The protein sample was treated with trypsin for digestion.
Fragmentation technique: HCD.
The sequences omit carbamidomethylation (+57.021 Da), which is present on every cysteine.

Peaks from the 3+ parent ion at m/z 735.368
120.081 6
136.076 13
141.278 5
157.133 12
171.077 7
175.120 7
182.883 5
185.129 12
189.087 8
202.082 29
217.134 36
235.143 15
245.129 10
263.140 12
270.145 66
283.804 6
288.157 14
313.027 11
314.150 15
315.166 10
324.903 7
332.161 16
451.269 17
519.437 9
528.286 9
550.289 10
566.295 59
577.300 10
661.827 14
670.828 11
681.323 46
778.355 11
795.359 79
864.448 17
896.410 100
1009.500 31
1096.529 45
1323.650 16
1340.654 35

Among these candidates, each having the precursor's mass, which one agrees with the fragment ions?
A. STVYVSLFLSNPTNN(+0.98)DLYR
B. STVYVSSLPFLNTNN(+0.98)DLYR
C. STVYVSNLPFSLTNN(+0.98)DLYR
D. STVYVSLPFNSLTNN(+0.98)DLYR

Best fit: C
Matched b and y ion counts: 9 for A, 9 for B, 14 for C and 11 for D.

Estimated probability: 98%
Interpreted peaks: 896.41 -> y7+, 795.36 -> y6+, 270.15 -> b3-H2O+, 566.30 -> y4+, 681.32 -> y5+, 1096.53 -> y9+, 217.13 -> internal-PF-CO, 1340.65 -> y11+, 1009.50 -> y8+, 202.08 -> internal-SN, 451.27 -> y3+, 864.45 -> b8+, 332.16 -> y5-H2O++, 235.14 -> internal-VY-CO, 288.16 -> b3+, 661.83 -> y11-H2O++, 136.08 -> imm Y, 263.14 -> internal-VY, 670.83 -> y11++, 245.13 -> internal-PF, 315.17 -> internal-SNL, 550.29 -> b5+, 189.09 -> b2+, 175.12 -> y1+, 171.08 -> b2-H2O+, 120.08 -> imm F